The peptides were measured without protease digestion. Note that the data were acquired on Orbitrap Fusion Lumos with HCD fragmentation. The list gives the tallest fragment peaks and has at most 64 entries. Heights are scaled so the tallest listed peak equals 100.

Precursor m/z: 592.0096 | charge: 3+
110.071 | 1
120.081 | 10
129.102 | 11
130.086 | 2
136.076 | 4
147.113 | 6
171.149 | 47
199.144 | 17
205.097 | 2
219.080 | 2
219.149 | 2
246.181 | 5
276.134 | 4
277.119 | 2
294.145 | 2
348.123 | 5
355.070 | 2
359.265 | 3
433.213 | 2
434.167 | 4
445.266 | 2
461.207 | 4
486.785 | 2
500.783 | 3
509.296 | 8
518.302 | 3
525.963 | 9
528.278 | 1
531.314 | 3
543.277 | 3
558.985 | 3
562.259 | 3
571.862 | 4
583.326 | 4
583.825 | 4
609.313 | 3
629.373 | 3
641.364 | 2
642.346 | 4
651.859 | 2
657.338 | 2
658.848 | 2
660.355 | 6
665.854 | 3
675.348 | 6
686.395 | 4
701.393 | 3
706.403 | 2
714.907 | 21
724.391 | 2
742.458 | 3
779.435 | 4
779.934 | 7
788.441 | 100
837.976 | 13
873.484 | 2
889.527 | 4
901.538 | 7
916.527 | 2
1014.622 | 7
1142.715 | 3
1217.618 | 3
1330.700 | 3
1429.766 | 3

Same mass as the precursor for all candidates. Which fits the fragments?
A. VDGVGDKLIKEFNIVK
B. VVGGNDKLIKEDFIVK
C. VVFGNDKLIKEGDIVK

VVFGNDKLIKEGDIVK, choice C. b and y ion matches: 4 for A, 6 for B and 15 for C.

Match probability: 0.99
Annotation: 120.081 -> imm(F), 129.102 -> y1-H2O, 130.086 -> y1-NH3, 147.113 -> y1, 171.149 -> a2, 199.144 -> b2, 205.097 -> int(FG), 246.181 -> y2, 359.265 -> y3, 434.167 -> int(FGND), 525.963 -> y14^3, 531.314 -> y5, 558.985 -> y15^3, 571.862 -> y10^2, 629.373 -> y11^2, 642.346 -> y6-H2O, 660.355 -> y6, 686.395 -> y12^2, 714.907 -> y13^2, 779.435 -> y14-H2O^2, 779.934 -> y14-NH3^2, 837.976 -> y15^2, 873.484 -> b8, 901.538 -> y8, 1014.622 -> y9, 1142.715 -> y10